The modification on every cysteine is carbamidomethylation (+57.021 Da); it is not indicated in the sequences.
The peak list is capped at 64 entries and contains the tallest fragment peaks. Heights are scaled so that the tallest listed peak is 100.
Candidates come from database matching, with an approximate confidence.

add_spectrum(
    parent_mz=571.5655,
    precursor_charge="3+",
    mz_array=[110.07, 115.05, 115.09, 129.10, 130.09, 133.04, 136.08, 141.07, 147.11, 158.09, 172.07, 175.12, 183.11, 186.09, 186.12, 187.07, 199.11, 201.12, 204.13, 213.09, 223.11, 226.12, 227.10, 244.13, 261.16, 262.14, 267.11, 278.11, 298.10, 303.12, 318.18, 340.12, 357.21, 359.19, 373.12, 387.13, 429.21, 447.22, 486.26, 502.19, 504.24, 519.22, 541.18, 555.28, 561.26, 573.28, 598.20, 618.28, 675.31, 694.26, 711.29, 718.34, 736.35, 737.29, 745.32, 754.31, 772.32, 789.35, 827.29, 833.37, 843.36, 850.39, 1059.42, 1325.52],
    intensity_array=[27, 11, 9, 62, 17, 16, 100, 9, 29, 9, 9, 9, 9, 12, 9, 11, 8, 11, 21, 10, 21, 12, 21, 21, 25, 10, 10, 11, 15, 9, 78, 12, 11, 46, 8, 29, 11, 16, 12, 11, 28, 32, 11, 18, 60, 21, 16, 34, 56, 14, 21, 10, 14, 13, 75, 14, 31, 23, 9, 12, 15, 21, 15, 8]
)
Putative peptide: INCHEGPCPECPDK
Posterior probability: 50%
Other contenders: LNCHEGPCPECPDK (confidence 50%)
The sequence fits with Ile and with Leu.
What each peak is, taking the likeliest candidate:
110.07  imm(H)
129.10  y1-H2O+
130.09  y1-NH3+
133.04  imm(C(cam))
147.11  y1+
244.13  y2-H2O+
262.14  y2+
359.19  y3+
373.12  int. CPD
387.13  int. CPE
502.19  y4-NH3+
519.22  y4+
541.18  int. NCHE
694.26  b6-NH3+
711.29  b6+
745.32  y6+
1059.42  y9+
1325.52  y11+

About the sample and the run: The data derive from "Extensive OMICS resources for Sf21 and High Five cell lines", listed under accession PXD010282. Species in the dataset: Spodoptera frugiperda and Trichoplusia ni. Conditions of this sample: strain: Sf21; material: cells; extract: tryptic peptides, high pH reversed-phase prefractionated; method: MaxQuant Andromeda peak list, HCD FTMS. Proteins were subjected to digestion with trypsin. Processing: isotope clusters collapsed and converted to charge 1; other peaks left as measured.